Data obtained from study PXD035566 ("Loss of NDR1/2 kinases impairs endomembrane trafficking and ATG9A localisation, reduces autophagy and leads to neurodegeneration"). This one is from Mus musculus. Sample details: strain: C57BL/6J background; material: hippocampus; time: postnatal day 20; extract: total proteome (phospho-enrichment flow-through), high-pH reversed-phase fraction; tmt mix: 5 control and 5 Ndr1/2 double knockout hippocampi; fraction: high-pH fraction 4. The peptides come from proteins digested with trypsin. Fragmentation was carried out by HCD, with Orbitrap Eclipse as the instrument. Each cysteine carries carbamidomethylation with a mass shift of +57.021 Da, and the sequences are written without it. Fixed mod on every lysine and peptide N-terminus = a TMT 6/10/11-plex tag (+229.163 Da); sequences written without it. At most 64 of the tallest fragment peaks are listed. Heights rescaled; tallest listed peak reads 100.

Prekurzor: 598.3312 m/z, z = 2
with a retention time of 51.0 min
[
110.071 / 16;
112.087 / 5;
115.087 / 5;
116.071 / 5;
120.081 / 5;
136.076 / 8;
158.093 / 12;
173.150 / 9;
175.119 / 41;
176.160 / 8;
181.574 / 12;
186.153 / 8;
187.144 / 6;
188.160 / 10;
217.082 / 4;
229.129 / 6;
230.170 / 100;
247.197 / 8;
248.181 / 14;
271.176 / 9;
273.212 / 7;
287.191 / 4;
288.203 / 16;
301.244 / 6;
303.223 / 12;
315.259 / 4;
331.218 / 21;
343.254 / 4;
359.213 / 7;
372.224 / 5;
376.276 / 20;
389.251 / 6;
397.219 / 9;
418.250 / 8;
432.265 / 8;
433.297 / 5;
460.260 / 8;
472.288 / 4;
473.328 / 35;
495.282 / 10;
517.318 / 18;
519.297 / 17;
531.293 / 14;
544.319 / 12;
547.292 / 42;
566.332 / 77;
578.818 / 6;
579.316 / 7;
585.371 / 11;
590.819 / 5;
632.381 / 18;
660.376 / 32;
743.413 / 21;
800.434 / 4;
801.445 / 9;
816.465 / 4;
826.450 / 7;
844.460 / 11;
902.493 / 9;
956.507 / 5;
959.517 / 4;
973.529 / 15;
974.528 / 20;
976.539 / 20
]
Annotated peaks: 175.12 = y1, 288.20 = y2, 389.25 = y3, 331.22 = b1, 418.25 = b2, 547.29 = b3, 660.38 = b4, 158.09 = y1-NH3, 271.18 = y2-NH3, 372.22 = y3-NH3, 472.29 = y4-CH4SO, 585.37 = y5-CH4SO, 801.45 = y7-CH4SO, 743.41 = b5-CH4SO, 844.46 = b6-CH4SO, 303.22 = a1, 519.30 = a3, 632.38 = a4, 566.33 = parent-CH4SO^2+, 112.09 = imm(R-NH3), 230.17 = tag ion
Likeliest peptide: TSELM(ox)TLR, high, 99%
Intensity explained: 54%
Backbone bonds with an ion: 7 of 7
Protein match: Signal-induced proliferation-associated 1-like protein 1 (Sipa1l1, Q8C0T5)
Residues: 541-548
Species: Mus musculus
Order taken from the database: none